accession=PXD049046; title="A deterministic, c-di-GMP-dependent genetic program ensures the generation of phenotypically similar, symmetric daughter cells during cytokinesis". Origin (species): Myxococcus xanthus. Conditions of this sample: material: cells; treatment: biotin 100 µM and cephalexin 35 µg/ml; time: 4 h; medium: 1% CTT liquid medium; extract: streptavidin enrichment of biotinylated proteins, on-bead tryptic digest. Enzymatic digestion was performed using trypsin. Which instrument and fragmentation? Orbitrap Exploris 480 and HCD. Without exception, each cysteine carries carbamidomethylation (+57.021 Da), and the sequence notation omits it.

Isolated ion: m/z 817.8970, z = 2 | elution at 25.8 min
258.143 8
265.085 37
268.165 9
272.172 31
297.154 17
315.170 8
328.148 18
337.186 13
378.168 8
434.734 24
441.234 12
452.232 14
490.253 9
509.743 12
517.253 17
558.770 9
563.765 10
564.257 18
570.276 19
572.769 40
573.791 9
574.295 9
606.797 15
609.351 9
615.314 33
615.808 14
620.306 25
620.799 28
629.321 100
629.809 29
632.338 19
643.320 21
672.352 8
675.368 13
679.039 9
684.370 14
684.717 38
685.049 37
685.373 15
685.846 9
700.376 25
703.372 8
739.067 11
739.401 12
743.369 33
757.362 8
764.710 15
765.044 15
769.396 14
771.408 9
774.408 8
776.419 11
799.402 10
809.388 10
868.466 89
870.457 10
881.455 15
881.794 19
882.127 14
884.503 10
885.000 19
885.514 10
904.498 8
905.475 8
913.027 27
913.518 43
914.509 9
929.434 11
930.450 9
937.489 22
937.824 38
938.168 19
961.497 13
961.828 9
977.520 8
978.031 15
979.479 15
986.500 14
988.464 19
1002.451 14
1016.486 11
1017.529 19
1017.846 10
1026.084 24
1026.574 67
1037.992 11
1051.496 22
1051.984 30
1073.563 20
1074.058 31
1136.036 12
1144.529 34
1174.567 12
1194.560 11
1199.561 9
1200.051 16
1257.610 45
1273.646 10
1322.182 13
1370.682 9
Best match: TPELEKACSQLIDM [90%]
Modified residues: only the fixed ones
Calculated mass: 1633.7691 Da
Order not fixed by the main ion series: T1-E3, K6-A7
Annotation:
265.085: y2
328.148: b3
378.168: y3
441.234: b4
563.765: b10-H2O^2+
564.257: b10-NH3^2+
570.276: b5
572.769: b10^2+
620.306: b11-H2O^2+
620.799: b11-NH3^2+
629.321: b11^2+
685.846: b12^2+
743.369: b13^2+
769.396: b7
809.388: p-NH3^2+
929.434: b8
1016.486: b9
1144.529: b10
1194.560: y10
1257.610: b11
1370.682: b12